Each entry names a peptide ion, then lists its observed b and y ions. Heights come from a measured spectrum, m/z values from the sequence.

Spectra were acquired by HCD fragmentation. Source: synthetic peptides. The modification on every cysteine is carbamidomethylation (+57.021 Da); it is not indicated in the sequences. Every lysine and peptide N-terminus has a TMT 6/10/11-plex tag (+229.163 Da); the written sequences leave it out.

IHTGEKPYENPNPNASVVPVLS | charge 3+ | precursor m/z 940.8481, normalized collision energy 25
1627.884(1.00) (b10)
1513.842(1.00) (b9)
1301.705(3.00) (b20^2)
1203.645(100.00) (b18^2)
1154.110(35.01) (b17^2)
1124.683(1.00) (b6)
1104.576(11.00) (b16^2)
1061.060(10.00) (b15^2)
1025.542(5.00) (b14^2)
968.520(1.00) (b13^2)
919.994(33.01) (b12^2)
862.972(1.00) (b11^2)
814.446(11.00) (b10^2)
767.425(1.00) (b5)
757.424(4.00) (b9^2)
562.845(3.00) (b6^2)
514.324(6.00) (y5)
415.255(39.99) (y4)
219.134(6.00) (y2)

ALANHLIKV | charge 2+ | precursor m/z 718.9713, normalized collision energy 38
1136.735(18.99) (y8)
1023.651(22.00) (y7)
962.598(43.99) (b7)
952.614(29.00) (y6)
849.514(71.00) (b6)
838.571(43.99) (y5)
736.430(99.02) (b5)
701.512(64.01) (y4)
660.432(64.01) (b8^2)
599.371(87.99) (b4)
588.428(91.02) (y3)
568.871(4.00) (y8^2)
485.328(66.02) (b3)
475.344(100.00) (y2)
425.261(7.00) (b6^2)
419.789(4.00) (y5^2)
414.291(79.98) (b2)
368.719(17.00) (b5^2)
301.207(99.02) (b1)

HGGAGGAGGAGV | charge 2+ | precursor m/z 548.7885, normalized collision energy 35
979.491(4.00) (b11)
922.469(8.00) (b10)
851.432(20.00) (b9)
794.411(10.00) (b8)
737.389(15.00) (b7)
666.352(15.00) (b6)
609.331(6.00) (b5)
552.309(7.00) (b4)
490.249(7.00) (b11^2)
481.272(5.00) (b3)
461.738(12.00) (b10^2)
426.220(100.00) (b9^2)
424.251(2.00) (b2)
397.709(83.98) (b8^2)
369.198(40.99) (b7^2)
367.229(8.00) (b1)
360.188(3.00) (y5)
333.680(56.01) (b6^2)
303.166(2.00) (y4)
246.145(4.00) (y3)
175.108(22.00) (y2)
118.086(6.00) (y1)